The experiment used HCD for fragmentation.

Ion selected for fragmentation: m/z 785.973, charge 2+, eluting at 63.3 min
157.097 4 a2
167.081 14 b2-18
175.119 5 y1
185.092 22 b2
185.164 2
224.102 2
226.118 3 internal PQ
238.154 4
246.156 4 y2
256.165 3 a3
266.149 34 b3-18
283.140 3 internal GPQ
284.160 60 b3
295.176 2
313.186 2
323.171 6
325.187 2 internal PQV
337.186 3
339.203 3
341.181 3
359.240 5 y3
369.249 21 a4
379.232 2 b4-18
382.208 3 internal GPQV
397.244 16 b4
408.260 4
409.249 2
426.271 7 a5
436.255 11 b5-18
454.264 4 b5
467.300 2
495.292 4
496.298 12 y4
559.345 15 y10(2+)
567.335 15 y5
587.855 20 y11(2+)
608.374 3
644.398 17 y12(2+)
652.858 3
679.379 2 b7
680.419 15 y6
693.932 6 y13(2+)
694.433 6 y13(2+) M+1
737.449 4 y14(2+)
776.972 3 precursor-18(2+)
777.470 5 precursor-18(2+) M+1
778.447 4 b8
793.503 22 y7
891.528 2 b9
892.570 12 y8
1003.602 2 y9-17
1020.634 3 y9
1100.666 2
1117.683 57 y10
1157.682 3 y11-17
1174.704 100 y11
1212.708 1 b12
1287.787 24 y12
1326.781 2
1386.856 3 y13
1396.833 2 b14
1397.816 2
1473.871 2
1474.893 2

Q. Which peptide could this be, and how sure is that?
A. PSVIGPQVLLAHLAR
Reliability: confident
Other candidates: -

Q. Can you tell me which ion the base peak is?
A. The ion y11 gives the peak at m/z 1174.704; it corresponds to the last 11 residues (GPQVLLAHLAR), charge 1+.